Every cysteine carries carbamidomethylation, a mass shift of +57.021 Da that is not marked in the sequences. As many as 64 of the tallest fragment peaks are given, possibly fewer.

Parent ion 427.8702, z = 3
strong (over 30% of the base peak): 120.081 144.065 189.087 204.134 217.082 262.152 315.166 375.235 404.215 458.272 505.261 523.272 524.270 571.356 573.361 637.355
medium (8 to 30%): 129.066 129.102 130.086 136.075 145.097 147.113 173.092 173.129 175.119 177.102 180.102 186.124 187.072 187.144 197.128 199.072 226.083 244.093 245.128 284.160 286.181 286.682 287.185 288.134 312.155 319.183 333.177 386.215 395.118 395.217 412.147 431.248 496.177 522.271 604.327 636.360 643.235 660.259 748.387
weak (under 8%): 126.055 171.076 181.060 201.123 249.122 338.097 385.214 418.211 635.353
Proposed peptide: ENEGFTVTAEGK
Estimated confidence: 99%
Mods: none
Molecular formula: C54H84N14O22
Monoisotopic mass: 1280.5885 Da
Precursor mass error: +0.2 ppm
Matched intensity: 31%
Source protein: Complement C3 (C3, P01024)
Position in protein: 1326-1337
Protein's organism: Homo sapiens
Assignments: y5+ at 505.26, immonium F at 120.08, y2+ at 204.13, y4+ at 404.22, y3-H2O+ at 315.17, y3+ at 333.18, y1-H2O+ at 129.10, b2-H2O+ at 226.08, b4-H2O+ at 412.15, y1+ at 147.11, y6+ at 604.33, y2-H2O+ at 186.12, b2+ at 244.09, y1-NH3+ at 130.09, b6-H2O+ at 660.26, y8-NH3++ at 418.21

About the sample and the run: Organism(s): Homo sapiens. The study compares the secreted proteome of human bone marrow mesenchymal stromal cells with that of leukocyte- and platelet-rich fibrin, an established growth-factor therapy, in the context of wound healing and regeneration. Conditioned media from three donors per group were analysed by label-free quantitative proteomics, with an additional pooled sample per group. Conditioned media (48 h supplement-free culture or L-PRF), 3 kDa ultrafiltration, BCA assay, 10 µg protein trypsin digested; 0.5 µg peptides on Ultimate 3000 nano-LC with Orbitrap Exploris 480, label-free quantitation. The enzyme used for digestion was trypsin. Peptides were fragmented with HCD.